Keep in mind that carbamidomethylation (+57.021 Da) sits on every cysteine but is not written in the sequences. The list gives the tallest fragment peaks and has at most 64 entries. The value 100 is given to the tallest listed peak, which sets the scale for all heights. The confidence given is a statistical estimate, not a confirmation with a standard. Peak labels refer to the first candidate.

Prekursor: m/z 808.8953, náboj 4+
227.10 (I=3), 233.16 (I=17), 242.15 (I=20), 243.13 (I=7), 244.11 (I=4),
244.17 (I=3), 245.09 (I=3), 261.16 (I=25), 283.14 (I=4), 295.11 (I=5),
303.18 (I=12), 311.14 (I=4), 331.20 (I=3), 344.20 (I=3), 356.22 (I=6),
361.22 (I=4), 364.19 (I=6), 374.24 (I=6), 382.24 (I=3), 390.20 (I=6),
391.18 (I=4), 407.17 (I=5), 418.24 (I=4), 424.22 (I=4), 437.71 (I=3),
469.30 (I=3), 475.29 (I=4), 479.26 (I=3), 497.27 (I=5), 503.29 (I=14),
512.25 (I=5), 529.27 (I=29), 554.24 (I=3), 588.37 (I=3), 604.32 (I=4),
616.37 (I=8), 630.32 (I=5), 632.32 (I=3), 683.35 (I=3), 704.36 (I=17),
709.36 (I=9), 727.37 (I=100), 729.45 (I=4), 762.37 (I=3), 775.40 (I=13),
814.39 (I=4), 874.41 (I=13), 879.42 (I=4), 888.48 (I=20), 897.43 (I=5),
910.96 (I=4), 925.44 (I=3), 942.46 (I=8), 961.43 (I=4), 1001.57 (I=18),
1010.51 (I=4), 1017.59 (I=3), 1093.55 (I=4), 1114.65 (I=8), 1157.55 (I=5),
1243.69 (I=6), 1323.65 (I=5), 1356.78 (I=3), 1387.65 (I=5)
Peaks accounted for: 303.18 (y2), 529.27 (y4), 630.32 (y5), 727.37 (y6), 364.19 (y6^2), 874.41 (y7), 437.71 (y7^2), 1387.65 (y12), 242.15 (b3), 632.32 (b6), 942.46 (b8), 512.25 (y4-17), 709.36 (y6-18), 1157.55 (y10-18), 1323.65 (y12-64), 604.32 (a6), 227.10 (int PE), 233.16 (int LF-28), 244.11 (int GW), 245.09 (int M[+15.9949]P), 261.16 (int LF), 283.14 (int YF-28), 295.11 (int FM[+15.9949]), 311.14 (int YF), 382.24 (int PVGK), 391.18 (int FGW), 407.17 (int GWY), 424.22 (int YFL), 497.27 (int PVGKD), 554.24 (int FGWY)
Interpretation: GALFGWYFLFM[+15.9949]PVGKDPDTSLM[+15.9949]PTPEQR - 90%
Chemical formula: C150H218N34O42S2
Theoretical neutral mass: 3231.5409 Da
Precursor mass error: +3.5 ppm
Matched intensity: 61%
Bonds covered: 9 of 27
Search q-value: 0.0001
Organism: Coprothermobacter proteolyticus
Precursor neutral mass: 3231.552 Da

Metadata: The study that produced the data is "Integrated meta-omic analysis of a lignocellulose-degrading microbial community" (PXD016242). The sample: organism: SEM1b microbial consortium (Ruminiclostridium thermocellum, Coprothermobacter proteolyticus, Methanothermobacter thermautotrophicus and others); material: cells from culture; medium: spruce cellulose medium; time: 18 h. Cleaved with trypsin. Fragmentation: HCD; instrument: Q Exactive.